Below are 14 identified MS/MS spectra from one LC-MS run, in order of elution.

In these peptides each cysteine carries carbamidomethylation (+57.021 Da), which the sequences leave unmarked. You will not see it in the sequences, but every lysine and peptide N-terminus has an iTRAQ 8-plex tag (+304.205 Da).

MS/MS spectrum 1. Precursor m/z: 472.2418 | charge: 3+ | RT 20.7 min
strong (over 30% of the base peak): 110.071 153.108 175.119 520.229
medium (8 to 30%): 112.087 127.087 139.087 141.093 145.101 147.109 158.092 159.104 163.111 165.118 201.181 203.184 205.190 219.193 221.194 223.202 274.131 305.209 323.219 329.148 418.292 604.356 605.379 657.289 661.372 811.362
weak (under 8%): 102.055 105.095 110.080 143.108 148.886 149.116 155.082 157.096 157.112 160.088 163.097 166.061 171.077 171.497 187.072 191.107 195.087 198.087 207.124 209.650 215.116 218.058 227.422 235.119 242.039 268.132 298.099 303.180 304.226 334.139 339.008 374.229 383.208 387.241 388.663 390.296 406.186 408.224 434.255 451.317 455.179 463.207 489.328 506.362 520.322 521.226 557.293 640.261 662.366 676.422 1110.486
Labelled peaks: 110.071 -> imm(H), 520.229 -> y5, 175.119 -> y1, 418.292 -> b1, 657.289 -> y6, 329.148 -> y6^2+, 661.372 -> b4, 158.092 -> y1-NH3, 811.362 -> y8, 604.356 -> b3, 127.087 -> internal GP-CO, 112.087 -> imm(R-NH3), 406.186 -> y8^2+, 155.082 -> internal GP, 489.328 -> b2, 218.058 -> internal GC, 463.207 -> y4, 640.261 -> y6-NH3, 390.296 -> a1, 455.179 -> y9-NH3^2+, 187.072 -> internal AD, 303.180 -> y3, 235.119 -> internal PH, 215.116 -> y2-NH3, 207.124 -> internal PH-CO, 195.087 -> internal HG
Interpretation: LADGPHGCAGR
Confidence: 0.99
Other contenders: none
Modifications: only the fixed ones
Chemical formula: C51[13C]7H95N20[15N]O18S
Cleavages seen: 9 of 10

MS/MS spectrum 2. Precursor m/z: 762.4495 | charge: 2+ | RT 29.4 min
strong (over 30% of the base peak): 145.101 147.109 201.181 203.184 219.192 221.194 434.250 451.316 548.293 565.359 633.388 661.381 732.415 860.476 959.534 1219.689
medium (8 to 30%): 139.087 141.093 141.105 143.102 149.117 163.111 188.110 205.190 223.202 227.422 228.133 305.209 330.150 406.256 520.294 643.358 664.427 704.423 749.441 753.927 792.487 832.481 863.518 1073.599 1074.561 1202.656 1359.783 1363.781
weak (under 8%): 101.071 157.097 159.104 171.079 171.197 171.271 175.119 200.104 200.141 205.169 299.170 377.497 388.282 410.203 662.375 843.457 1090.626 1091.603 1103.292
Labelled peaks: 434.250 -> b1, 548.293 -> b2, 860.476 -> b5, 661.381 -> b3, 732.415 -> b4, 633.388 -> a3, 565.359 -> y2, 451.316 -> y1, 959.534 -> b6, 863.518 -> y5, 664.427 -> y3, 305.209 -> whole tag, 832.481 -> a5, 520.294 -> a2, 1073.599 -> b7, 792.487 -> y4, 704.423 -> a4, 406.256 -> a1, 753.927 -> prec-NH3^2+, 228.133 -> internal NL, 200.141 -> internal NL-CO, 843.457 -> b5-NH3, 299.170 -> internal NLA, 200.104 -> internal AQ, 101.071 -> imm(Q)
Interpretation: ENLAQVNK
Confidence: 0.99
Other contenders: none
Modifications: only the fixed ones
Chemical formula: C52[13C]14H114N18[15N]2O20
Cleavages seen: 7 of 7

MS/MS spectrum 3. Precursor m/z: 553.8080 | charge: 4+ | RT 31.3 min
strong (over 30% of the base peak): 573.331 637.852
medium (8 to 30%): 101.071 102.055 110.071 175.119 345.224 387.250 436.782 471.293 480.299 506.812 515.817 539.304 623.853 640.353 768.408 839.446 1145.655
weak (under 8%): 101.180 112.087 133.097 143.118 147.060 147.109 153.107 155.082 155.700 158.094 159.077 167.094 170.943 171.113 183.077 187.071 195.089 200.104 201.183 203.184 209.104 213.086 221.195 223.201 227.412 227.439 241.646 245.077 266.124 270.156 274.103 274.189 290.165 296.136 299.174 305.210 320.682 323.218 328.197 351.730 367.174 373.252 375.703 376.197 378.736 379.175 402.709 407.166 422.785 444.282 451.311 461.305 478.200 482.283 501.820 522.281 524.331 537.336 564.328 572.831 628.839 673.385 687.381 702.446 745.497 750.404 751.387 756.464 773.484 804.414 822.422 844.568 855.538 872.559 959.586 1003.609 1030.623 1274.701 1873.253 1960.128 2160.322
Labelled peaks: 573.331 -> b8^2+, 637.852 -> b9^2+, 480.299 -> b6^2+, 102.055 -> imm(E), 640.353 -> y6, 436.782 -> b5^2+, 539.304 -> y5, 175.119 -> y1, 110.071 -> imm(H), 387.250 -> b4^2+, 101.071 -> imm(Q), 515.817 -> b7^2+, 839.446 -> y8, 471.293 -> b6-H2O^2+, 1145.655 -> b8, 768.408 -> y7, 506.812 -> b7-H2O^2+, 345.224 -> y3, 751.387 -> y7-NH3, 482.283 -> y4, 245.077 -> internal DE, 1274.701 -> b9, 241.646 -> y4^2+, 872.559 -> b5, 773.484 -> b4, 376.197 -> y7-NH3^2+, 274.189 -> y2, 266.124 -> internal GHA, 209.104 -> internal HA, 822.422 -> y8-NH3, 351.730 -> b3^2+, 274.103 -> internal SAD, 844.568 -> a5, 159.077 -> internal SA, 750.404 -> y7-H2O, 195.089 -> internal GH, 200.104 -> internal QA, 296.136 -> internal TGH, 564.328 -> b8-H2O^2+, 270.156 -> y5^2+, 158.094 -> y1-NH3, 367.174 -> internal TGHA, 171.113 -> internal AV, 375.703 -> y7-H2O^2+, 143.118 -> internal AV-CO, 628.839 -> b9-H2O^2+, 378.736 -> b4-NH3^2+, 167.094 -> internal GH-CO, 187.071 -> internal AD, 959.586 -> b6, 461.305 -> b1, 112.087 -> imm(R-NH3), 320.682 -> y6^2+, 687.381 -> b10^2+, 522.281 -> y5-NH3, 756.464 -> b4-NH3, 305.210 -> whole tag, 702.446 -> b3, 328.197 -> y3-NH3, 745.497 -> a4, 855.538 -> b5-NH3, 1030.623 -> b7
Interpretation: RLQAVSADEVAQTGHAVR
Confidence: 0.99
Other contenders: none
Modifications: only the fixed ones
Chemical formula: C86[13C]7H158N31[15N]O30
Cleavages seen: 16 of 17

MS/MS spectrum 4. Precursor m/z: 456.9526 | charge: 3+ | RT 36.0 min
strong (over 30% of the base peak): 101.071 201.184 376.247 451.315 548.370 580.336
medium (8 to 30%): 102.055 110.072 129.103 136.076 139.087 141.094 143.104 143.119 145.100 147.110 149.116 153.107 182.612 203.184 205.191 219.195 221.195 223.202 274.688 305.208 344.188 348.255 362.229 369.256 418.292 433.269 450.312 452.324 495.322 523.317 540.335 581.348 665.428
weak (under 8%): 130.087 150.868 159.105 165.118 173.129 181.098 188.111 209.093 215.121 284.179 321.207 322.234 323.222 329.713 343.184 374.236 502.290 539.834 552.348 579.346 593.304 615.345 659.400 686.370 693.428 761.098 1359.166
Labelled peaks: 580.336 -> b3, 376.247 -> b1, 451.315 -> y1, 548.370 -> y2, 101.071 -> imm(Q), 523.317 -> b2, 274.688 -> y2^2+, 495.322 -> a2, 665.428 -> a4, 348.255 -> a1, 693.428 -> b4, 659.400 -> y3-NH3, 552.348 -> a3
Interpretation: AFGLQPK
Confidence: 0.98
Other contenders: none
Modifications: only the fixed ones
Chemical formula: C50[13C]14H105N15[15N]2O15
Cleavages seen: 6 of 6

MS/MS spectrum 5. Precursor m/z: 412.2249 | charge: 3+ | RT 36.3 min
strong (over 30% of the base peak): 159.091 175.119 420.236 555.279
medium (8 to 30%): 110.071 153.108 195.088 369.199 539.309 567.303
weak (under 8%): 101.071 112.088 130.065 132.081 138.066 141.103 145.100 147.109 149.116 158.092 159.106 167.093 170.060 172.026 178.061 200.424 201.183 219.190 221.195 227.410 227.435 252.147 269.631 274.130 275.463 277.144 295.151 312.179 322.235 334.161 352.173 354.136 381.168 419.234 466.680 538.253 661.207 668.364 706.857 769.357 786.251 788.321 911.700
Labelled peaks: 420.236 -> b1, 159.091 -> imm(W), 555.279 -> y4, 175.119 -> y1, 369.199 -> y3, 110.071 -> imm(H), 567.303 -> b2, 539.309 -> a2, 195.088 -> internal GH, 269.631 -> y4-NH3^2+, 295.151 -> y2-NH3, 381.168 -> internal WGH, 158.092 -> y1-NH3, 538.253 -> y4-NH3, 352.173 -> y3-NH3, 312.179 -> y2, 167.093 -> internal GH-CO, 112.088 -> imm(R-NH3), 668.364 -> y5
Interpretation: DFIWGHR
Confidence: 0.99
Other contenders: none
Modifications: only the fixed ones
Chemical formula: C51[13C]7H83N16[15N]O13
Cleavages seen: 6 of 6

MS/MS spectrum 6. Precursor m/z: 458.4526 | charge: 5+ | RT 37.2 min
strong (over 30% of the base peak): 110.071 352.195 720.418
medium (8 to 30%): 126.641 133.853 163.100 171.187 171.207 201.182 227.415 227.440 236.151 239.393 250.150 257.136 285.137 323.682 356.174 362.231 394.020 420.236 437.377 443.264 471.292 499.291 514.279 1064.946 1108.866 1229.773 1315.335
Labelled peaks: 110.071 -> imm(H), 352.195 -> b4^2+, 720.418 -> y4, 362.231 -> b1, 499.291 -> b2, 514.279 -> b7^2+, 323.682 -> b3^2+, 250.150 -> b2^2+, 471.292 -> a2, 420.236 -> y5-H2O^2+
Interpretation: GHFGPINSVAFHPDGK
Confidence: 0.90
Other contenders: none
Modifications: only the fixed ones
Chemical formula: C91[13C]14H158N28[15N]2O27
Cleavages seen: 6 of 15

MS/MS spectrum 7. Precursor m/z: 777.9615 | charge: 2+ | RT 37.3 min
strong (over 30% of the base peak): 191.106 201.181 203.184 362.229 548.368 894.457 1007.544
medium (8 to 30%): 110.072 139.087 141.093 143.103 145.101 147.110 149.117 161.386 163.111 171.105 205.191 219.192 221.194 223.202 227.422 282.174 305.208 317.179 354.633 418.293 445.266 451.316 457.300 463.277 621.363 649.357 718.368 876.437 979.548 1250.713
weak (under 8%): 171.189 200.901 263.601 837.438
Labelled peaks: 548.368 -> y2, 894.457 -> b6, 362.229 -> b1, 1007.544 -> b7, 463.277 -> b2, 649.357 -> b3, 979.548 -> a7, 305.208 -> whole tag, 445.266 -> b2-H2O, 451.316 -> y1, 621.363 -> a3, 837.438 -> b5
Interpretation: GTWSTGLPK
Confidence: 0.90
Other contenders: none
Modifications: only the fixed ones
Chemical formula: C57[13C]14H115N17[15N]2O19
Cleavages seen: 7 of 8

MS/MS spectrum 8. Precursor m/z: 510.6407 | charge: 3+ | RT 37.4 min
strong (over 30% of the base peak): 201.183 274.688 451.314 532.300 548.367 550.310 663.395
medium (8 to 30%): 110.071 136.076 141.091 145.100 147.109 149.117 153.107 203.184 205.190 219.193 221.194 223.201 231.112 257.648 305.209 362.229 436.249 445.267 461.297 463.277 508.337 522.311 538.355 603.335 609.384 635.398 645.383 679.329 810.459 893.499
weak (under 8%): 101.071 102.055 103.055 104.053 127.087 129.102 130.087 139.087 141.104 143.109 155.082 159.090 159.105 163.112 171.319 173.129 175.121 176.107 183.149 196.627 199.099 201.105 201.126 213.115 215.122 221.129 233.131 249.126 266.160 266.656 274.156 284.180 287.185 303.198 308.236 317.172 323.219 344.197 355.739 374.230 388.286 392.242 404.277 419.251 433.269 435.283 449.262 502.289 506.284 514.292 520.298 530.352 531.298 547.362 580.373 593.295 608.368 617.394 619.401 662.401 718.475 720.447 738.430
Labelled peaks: 550.310 -> b3, 548.367 -> y2, 274.688 -> y2^2+, 451.314 -> y1, 532.300 -> b3-H2O, 663.395 -> b4, 645.383 -> b4-H2O, 635.398 -> a4, 893.499 -> b6-H2O, 362.229 -> b1, 305.209 -> whole tag, 463.277 -> b2, 445.267 -> b2-H2O, 522.311 -> a3, 810.459 -> b5, 619.401 -> y3, 720.447 -> y4, 435.283 -> a2, 530.352 -> y2-H2O
Interpretation: GTSIFTAPK
Confidence: 0.99
Other contenders: none
Modifications: only the fixed ones
Chemical formula: C56[13C]14H116N16[15N]2O19
Cleavages seen: 8 of 8

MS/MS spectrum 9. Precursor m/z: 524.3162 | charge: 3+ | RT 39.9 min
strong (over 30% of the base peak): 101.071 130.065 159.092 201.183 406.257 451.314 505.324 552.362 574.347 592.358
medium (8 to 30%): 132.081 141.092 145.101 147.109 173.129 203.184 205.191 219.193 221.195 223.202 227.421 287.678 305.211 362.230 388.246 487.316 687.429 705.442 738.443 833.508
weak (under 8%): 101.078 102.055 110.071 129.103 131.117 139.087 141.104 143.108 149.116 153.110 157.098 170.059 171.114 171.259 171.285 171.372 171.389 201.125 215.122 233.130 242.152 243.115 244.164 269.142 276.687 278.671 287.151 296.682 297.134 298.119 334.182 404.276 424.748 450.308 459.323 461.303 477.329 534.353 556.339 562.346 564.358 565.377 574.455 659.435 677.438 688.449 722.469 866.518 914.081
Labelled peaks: 159.092 -> imm(W), 574.347 -> b3-H2O, 592.358 -> b3, 451.314 -> y1, 406.257 -> b1, 552.362 -> y2, 505.324 -> b2, 101.071 -> imm(Q), 173.129 -> internal SI-CO, 738.443 -> y3, 833.508 -> b5, 687.429 -> b4-H2O, 487.316 -> b2-H2O, 305.211 -> whole tag, 705.442 -> b4, 564.358 -> a3, 477.329 -> a2, 424.748 -> y4-H2O^2+, 534.353 -> y2-H2O, 201.125 -> internal SI, 866.518 -> y4, 276.687 -> y2^2+
Interpretation: TVSIQWTK
Confidence: 0.99
Other contenders: none
Modifications: only the fixed ones
Chemical formula: C58[13C]14H119N17[15N]2O19
Cleavages seen: 7 of 7

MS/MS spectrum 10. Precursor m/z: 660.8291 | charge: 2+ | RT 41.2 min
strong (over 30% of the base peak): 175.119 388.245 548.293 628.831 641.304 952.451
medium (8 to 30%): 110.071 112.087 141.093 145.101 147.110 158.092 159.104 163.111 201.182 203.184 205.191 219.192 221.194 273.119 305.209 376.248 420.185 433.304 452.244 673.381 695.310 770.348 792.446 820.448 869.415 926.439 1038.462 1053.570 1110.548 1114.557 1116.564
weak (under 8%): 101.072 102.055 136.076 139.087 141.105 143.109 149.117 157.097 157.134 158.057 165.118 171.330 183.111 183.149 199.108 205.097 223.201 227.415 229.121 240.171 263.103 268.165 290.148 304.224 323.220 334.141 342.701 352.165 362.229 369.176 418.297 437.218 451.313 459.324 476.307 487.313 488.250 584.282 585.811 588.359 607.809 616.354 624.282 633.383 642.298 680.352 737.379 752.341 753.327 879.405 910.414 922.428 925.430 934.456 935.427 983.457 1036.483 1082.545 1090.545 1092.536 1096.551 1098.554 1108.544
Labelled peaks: 175.119 -> y1, 641.304 -> y5, 628.831 -> prec-CH4SO^2+, 869.415 -> y7, 770.348 -> y6, 452.244 -> b1, 420.185 -> y3-NH3, 158.092 -> y1-NH3, 273.119 -> y2-NH3, 112.087 -> imm(R-NH3), 673.381 -> b4-CH4SO, 820.448 -> b5-CH4SO, 334.141 -> internal EGF, 752.341 -> y6-H2O, 737.379 -> b4, 1082.545 -> b7-CH4SO, 290.148 -> y2, 584.282 -> y4, 437.218 -> y3, 102.055 -> imm(E), 753.327 -> y6-NH3, 352.165 -> internal GFF, 680.352 -> b3, 624.282 -> y5-NH3
Interpretation: M(+15.99)VEGFFDR
Confidence: 0.99
Other contenders: none
Modifications: oxidation on M1
Chemical formula: C52[13C]7H89N14[15N]O17S
Cleavages seen: 7 of 7

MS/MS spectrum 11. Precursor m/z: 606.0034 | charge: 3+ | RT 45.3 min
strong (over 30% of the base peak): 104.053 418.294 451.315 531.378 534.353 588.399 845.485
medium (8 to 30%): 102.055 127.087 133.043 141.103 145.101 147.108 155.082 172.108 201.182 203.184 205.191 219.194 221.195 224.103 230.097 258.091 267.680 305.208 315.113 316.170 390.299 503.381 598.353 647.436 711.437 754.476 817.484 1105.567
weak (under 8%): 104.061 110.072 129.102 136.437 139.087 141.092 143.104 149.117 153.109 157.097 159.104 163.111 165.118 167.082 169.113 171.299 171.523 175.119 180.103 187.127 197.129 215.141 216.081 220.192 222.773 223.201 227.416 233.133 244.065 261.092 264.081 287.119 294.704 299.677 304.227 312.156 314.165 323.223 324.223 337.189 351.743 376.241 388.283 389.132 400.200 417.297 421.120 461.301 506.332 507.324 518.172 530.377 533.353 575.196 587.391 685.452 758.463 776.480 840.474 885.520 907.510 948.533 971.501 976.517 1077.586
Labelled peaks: 418.294 -> b1, 588.399 -> b3, 531.378 -> b2, 451.315 -> y1, 534.353 -> y2-CH4SO, 845.485 -> b5, 104.053 -> imm(M), 305.208 -> whole tag, 598.353 -> y2, 647.436 -> y3-CH4SO, 1105.567 -> b7, 102.055 -> imm(E), 817.484 -> a5, 390.299 -> a1, 503.381 -> a2, 315.113 -> internal GPC, 258.091 -> internal PC, 230.097 -> internal PC-CO, 267.680 -> y2-CH4SO^2+, 155.082 -> internal GP, 127.087 -> internal GP-CO, 133.043 -> imm(C(cam)), 711.437 -> y3, 776.480 -> y4-CH4SO, 976.517 -> b6, 518.172 -> internal PCME, 971.501 -> y5, 299.677 -> y2^2+, 421.120 -> internal CME, 840.474 -> y4, 685.452 -> b4
Interpretation: LLGPCMEIM(+15.99)K
Confidence: 0.99
Other contenders: none
Modifications: oxidation on M9
Chemical formula: C65[13C]14H138N18[15N]2O21S3
Cleavages seen: 9 of 9

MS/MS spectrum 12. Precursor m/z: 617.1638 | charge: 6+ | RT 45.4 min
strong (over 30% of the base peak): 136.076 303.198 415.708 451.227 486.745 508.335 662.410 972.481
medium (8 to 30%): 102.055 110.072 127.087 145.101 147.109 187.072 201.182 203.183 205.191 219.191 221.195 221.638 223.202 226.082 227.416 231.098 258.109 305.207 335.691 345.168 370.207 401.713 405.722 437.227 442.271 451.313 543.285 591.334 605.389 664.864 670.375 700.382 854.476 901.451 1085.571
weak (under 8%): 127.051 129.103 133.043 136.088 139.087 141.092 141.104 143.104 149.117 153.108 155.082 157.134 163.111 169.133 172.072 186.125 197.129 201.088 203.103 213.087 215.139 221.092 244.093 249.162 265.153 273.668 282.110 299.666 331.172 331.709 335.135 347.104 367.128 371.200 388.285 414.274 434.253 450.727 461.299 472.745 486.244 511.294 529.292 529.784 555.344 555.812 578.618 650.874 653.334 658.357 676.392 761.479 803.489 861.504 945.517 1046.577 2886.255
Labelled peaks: 486.745 -> b6^2+, 451.227 -> b5^2+, 136.076 -> imm(Y), 972.481 -> b6, 508.335 -> y2, 303.198 -> y3^2+, 662.410 -> y4, 415.708 -> b4^2+, 102.055 -> imm(E), 543.285 -> b7^2+, 605.389 -> y3, 442.271 -> b1, 1085.571 -> b7, 451.313 -> y1, 335.691 -> b3^2+, 127.087 -> internal GP-CO, 901.451 -> b5, 231.098 -> internal ET, 226.082 -> internal NE-H2O, 221.638 -> b1^2+, 187.072 -> internal GE, 670.375 -> b3, 110.072 -> imm(H), 258.109 -> internal GEA, 133.043 -> imm(C(cam)), 331.709 -> y4^2+, 155.082 -> internal GP, 555.344 -> b2, 244.093 -> internal NE, 203.103 -> internal ET-CO, 414.274 -> a1, 172.072 -> internal GN, 213.087 -> internal ET-H2O, 761.479 -> y5, 221.092 -> internal YG, 676.392 -> internal KEN, 653.334 -> b9^2+, 335.135 -> internal YGN, 201.088 -> internal EA
Interpretation: HIDCAAIYGNETEIGEALKENVGPGK
Confidence: 0.90
Other contenders: none
Modifications: only the fixed ones
Chemical formula: C140[13C]21H261N42[15N]3O51S
Cleavages seen: 13 of 25

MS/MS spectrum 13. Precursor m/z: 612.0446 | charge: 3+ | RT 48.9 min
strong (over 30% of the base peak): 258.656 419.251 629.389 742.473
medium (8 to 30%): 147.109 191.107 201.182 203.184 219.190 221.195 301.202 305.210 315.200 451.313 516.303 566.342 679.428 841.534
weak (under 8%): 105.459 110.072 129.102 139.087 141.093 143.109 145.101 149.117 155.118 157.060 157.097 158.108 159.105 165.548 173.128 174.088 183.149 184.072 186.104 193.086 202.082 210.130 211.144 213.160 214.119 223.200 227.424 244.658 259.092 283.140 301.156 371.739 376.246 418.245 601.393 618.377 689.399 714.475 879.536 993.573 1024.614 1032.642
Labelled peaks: 419.251 -> b1, 629.389 -> b3, 742.473 -> b4, 451.313 -> y1, 566.342 -> y2, 679.428 -> y3, 841.534 -> b5, 516.303 -> b2, 305.210 -> whole tag, 1024.614 -> b7-H2O, 601.393 -> a3, 202.082 -> internal NS, 183.149 -> internal PL-CO, 211.144 -> internal PL, 714.475 -> a4, 993.573 -> y6, 879.536 -> y5
Interpretation: NPLIVNSIIDK
Confidence: 0.99
Other contenders: none
Modifications: only the fixed ones
Chemical formula: C69[13C]14H144N20[15N]2O23
Cleavages seen: 9 of 10

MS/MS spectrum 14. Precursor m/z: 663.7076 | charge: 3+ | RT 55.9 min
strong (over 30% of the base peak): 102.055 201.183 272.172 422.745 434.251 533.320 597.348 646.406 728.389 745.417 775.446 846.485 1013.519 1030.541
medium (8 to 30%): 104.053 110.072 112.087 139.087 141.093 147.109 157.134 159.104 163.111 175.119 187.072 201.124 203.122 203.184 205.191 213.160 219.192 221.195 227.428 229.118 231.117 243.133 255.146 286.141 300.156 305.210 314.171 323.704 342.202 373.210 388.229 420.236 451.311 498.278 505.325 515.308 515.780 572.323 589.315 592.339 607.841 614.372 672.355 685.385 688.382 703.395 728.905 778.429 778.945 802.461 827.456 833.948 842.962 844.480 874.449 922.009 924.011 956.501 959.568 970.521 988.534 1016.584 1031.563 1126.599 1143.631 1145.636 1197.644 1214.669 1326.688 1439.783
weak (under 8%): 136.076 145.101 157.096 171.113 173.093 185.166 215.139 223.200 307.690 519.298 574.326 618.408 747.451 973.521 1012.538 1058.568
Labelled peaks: 434.251 -> b1, 533.320 -> b2, 775.446 -> b4, 846.485 -> b5, 646.406 -> b3, 102.055 -> imm(E), 1013.519 -> y9-NH3, 1030.541 -> y9, 422.745 -> y7^2+, 272.172 -> y2, 728.389 -> y6-NH3, 745.417 -> y6, 597.348 -> y5-NH3, 844.480 -> y7, 175.119 -> y1, 243.133 -> internal LE, 229.118 -> internal EV, 515.308 -> y4, 827.456 -> y7-NH3, 607.841 -> y11^2+, 201.124 -> internal EV-CO, 572.323 -> y10^2+, 778.429 -> y14^2+, 112.087 -> imm(R-NH3), 505.325 -> a2, 498.278 -> y4-NH3, 614.372 -> y5, 728.905 -> y13^2+, 515.780 -> y9^2+, 1126.599 -> y10-NH3, 956.501 -> y8-NH3, 1016.584 -> b7, 255.146 -> y2-NH3, 314.171 -> internal LEA, 286.141 -> internal GEV, 1143.631 -> y10, 187.072 -> internal GE, 203.122 -> internal VM-CO, 672.355 -> y12^2+, 213.160 -> internal VL, 342.202 -> internal VLE, 231.117 -> internal VM, 1326.688 -> y12-NH3, 1197.644 -> y11-NH3, 1145.636 -> b8, 305.210 -> whole tag, 373.210 -> y6^2+, 1214.669 -> y11, 959.568 -> b6, 1439.783 -> y13-NH3, 300.156 -> internal LGE, 104.053 -> imm(M), 185.166 -> internal VL-CO, 215.139 -> internal LE-CO, 747.451 -> a4, 618.408 -> a3, 171.113 -> internal LG, 307.690 -> y5^2+, 1012.538 -> y9-H2O, 973.521 -> y8
Interpretation: EVLEALGEVMVSRPR
Confidence: 0.99
Other contenders: none
Modifications: only the fixed ones
Chemical formula: C79[13C]7H149N24[15N]O26S
Cleavages seen: 13 of 14

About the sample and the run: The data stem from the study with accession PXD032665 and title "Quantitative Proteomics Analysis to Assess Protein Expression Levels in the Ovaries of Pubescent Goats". Sample: Capra hircus. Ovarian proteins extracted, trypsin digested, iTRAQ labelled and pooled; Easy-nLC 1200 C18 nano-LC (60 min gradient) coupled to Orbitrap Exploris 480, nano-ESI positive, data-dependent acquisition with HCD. The sample: strain: Anhui white goat; material: ovary; itraq mix: prepubertal and pubertal ovaries. Proteolytic enzyme: trypsin.